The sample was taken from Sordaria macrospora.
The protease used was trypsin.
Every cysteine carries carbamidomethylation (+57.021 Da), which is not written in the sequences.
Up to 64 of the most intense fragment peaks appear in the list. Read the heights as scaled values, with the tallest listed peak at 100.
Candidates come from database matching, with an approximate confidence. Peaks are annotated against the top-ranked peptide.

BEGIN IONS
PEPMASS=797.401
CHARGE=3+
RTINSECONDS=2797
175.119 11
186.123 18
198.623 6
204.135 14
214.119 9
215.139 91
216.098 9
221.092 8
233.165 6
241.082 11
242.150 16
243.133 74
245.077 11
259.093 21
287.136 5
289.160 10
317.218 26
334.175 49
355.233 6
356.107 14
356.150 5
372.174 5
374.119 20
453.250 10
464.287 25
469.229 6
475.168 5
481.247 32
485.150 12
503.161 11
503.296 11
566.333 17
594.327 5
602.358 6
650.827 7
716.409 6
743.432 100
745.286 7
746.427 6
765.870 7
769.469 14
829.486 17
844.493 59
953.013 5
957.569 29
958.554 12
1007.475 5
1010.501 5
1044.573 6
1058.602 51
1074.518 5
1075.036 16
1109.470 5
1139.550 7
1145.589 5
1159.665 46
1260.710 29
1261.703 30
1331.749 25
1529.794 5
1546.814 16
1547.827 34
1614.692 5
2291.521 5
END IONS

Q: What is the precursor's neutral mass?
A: Result 2389.181 Da; calc: (m/z − 1.00728) × 3.

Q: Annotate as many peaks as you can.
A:
y6 743.432
y7 +T 844.493
y8 +L 957.569
y9 +T 1058.602
y10 +T 1159.665
y11 +T 1260.710
y12 +A 1331.749
y14 +SQ 1546.814
y19 2+ 1074.518
b2 +IE 243.133
b3 +E 372.174
b6 +DEE 745.286
y14-NH3 1529.794
a2 215.139
internal SQ 216.098
internal EE-H2O 241.082
internal ED 245.077
internal EE 259.093
internal SQA 287.136
internal EED-H2O 356.107
internal EED 374.119
internal PEEL 469.229
internal EEDE 503.161
y11 isotope 1261.703

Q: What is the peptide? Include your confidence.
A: IEEDEEVSQATTTLTPEELKK
Probability correct: 99%
Likely interfering peptide: NVFASGHGGNSMSTGSALNVAGSIR, 3+, precursor 797.72. Ions: y1 175.119, b2 214.119, y5 503.296, y6 602.358, y7 716.409, y8 829.486, y11 1044.573